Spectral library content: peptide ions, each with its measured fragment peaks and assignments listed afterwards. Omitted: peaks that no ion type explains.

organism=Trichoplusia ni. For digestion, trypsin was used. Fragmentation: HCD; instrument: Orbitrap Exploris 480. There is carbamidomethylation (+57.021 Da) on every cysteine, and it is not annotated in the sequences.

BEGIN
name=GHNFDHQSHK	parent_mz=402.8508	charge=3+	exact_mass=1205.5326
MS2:
120.081, 12.82 imm F
129.102, 55.13 y1-H2O
130.086, 29.13 y1-NH3
147.113, 29.57 y1
167.092, 56.30 a2
195.087, 100.00 b2
197.103, 6.61 SH-CO internal
225.097, 20.89 SH internal
252.109, 5.50 HN internal
266.124, 6.15 HQ internal
266.161, 9.93 y2-H2O
284.172, 9.16 y2
291.121, 5.83 b3-H2O
309.131, 11.43 b3
309.659, 10.66 y5-H2O(2+)
318.664, 10.54 y5(2+)
335.146, 7.95 HQS-H2O internal
353.158, 6.94 HQS internal
353.193, 7.43 y3-H2O
354.648, 5.45 b6(2+)
371.203, 12.13 y3
383.844, 10.06 y9(3+)
396.849, 5.78 precursor-H2O(3+)
400.161, 4.83 FDH internal
418.675, 7.24 b7(2+)
440.708, 6.14 y7-H2O(2+)
449.713, 8.12 y7(2+)
481.252, 6.08 y4-H2O
482.236, 8.25 y4-NH3
497.728, 9.79 y8-H2O(2+)
498.223, 9.59 y8-NH3(2+)
499.262, 13.65 y4
506.734, 12.32 y8(2+)
514.203, 15.73 HNFD internal
522.209, 5.06 b9-NH3(2+)
571.227, 15.59 b5
636.319, 6.02 y5
751.345, 6.92 y6
END
Certainty: 99%